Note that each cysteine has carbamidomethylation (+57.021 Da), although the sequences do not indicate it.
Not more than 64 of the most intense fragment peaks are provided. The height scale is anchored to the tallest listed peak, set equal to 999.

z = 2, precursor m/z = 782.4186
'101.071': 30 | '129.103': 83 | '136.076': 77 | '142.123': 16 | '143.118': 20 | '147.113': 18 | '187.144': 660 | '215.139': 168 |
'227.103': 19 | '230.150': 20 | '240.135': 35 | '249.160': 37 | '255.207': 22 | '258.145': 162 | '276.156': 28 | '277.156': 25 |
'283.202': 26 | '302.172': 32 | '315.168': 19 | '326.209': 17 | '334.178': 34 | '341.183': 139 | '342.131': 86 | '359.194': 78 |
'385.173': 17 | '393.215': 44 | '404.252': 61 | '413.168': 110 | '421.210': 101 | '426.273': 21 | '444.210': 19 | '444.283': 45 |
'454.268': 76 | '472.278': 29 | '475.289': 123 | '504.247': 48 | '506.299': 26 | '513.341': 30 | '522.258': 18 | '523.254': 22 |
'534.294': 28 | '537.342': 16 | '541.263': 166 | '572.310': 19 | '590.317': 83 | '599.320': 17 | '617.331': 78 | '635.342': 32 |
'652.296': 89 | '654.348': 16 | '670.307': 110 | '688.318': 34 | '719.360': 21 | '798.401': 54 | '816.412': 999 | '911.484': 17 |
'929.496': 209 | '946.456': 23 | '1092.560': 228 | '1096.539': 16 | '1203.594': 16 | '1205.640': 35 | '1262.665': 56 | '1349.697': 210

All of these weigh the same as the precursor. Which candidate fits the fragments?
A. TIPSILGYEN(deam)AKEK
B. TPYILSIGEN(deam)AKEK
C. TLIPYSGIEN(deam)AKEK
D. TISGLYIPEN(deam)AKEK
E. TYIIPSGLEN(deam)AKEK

Option D: TISGLYIPEN(deam)AKEK.

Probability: 99%
Peak labels: y1 at 147.11 | y2 at 276.16 | y3 at 404.25 | y4 at 475.29 | y5 at 590.32 | y6 at 719.36 | y7 at 816.41 | y8 at 929.50 | y9 at 1092.56 | y10 at 1205.64 | y11 at 1262.67 | y12 at 1349.70 | b2 at 215.14 | b3 at 302.17 | b4 at 359.19 | b5 at 472.28 | b6 at 635.34 | y1-H2O at 129.10 | y2-H2O at 258.15 | y5-H2O at 572.31 | y7-H2O at 798.40 | y8-H2O at 911.48 | b4-H2O at 341.18 | b5-H2O at 454.27 | b6-H2O at 617.33 | a2 at 187.14 | a5 at 444.28 | int PE at 227.10 | int LY-CO at 249.16 | int LY at 277.16 | int N(deam)AK at 315.17 | int GLY at 334.18 | int PEN(deam) at 342.13 | int PEN(deam)A at 413.17 | int SGLY at 421.21 | int EN(deam)AK at 444.21 | int PEN(deam)AK at 541.26 | int PEN(deam)AKE at 670.31 | immonium Y at 136.08